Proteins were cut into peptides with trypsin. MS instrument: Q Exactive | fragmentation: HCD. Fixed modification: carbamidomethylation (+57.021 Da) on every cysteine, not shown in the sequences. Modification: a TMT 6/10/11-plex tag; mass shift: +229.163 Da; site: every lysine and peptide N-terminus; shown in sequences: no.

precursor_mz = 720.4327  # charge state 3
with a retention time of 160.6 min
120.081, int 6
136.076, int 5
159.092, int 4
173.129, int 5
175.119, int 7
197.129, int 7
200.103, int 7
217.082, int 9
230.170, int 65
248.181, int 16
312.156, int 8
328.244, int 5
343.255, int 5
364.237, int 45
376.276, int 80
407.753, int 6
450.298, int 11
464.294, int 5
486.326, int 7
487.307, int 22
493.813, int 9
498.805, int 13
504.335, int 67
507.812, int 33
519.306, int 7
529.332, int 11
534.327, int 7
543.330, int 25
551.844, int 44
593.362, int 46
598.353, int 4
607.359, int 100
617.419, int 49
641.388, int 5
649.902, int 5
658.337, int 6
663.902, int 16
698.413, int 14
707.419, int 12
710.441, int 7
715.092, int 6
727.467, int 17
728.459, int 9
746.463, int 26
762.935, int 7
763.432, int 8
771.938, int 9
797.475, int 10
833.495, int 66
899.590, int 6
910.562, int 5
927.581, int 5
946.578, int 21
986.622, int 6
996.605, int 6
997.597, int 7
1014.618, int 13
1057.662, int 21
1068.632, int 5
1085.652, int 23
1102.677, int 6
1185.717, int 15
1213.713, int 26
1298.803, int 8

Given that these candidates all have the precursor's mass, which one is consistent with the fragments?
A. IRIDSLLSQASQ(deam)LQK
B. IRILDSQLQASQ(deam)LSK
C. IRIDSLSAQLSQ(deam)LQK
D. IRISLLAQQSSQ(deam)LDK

C.

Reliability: 99%
Peak annotations: 607.359 [b9^2]; 376.276 [y1]; 504.335 [y2]; 833.495 [y5]; 230.170 [tag ion]; 617.419 [y3]; 364.237 [b4^2]; 507.812 [b7^2]; 1213.713 [b9]; 746.463 [y4]; 543.330 [b8^2]; 1085.652 [b8]; 487.307 [y2-NH3]; 1057.662 [a8]; 946.578 [y6]; 727.467 [b4]; 663.902 [b10^2]; 1185.717 [a9]; 698.413 [b11-H2O^2]; 498.805 [b7-H2O^2]; 1014.618 [b7]; 707.419 [b11^2]; 797.475 [b5-NH3]; 771.938 [b12^2]; 217.082 [internal SQ(deam)]; 763.432 [b12-NH3^2]; 486.326 [y2-H2O]; 710.441 [b4-NH3]; 762.935 [b12-H2O^2]; 997.597 [b7-NH3]; 534.327 [b8-H2O^2]; 200.103 [internal AQ]; 986.622 [a7]; 407.753 [b5^2]; 996.605 [b7-H2O]; 899.590 [a6]; 464.294 [b6^2]; 343.255 [b1]; 910.562 [b6-NH3]; 927.581 [b6]; 1068.632 [b8-NH3]; 598.353 [b9-H2O^2]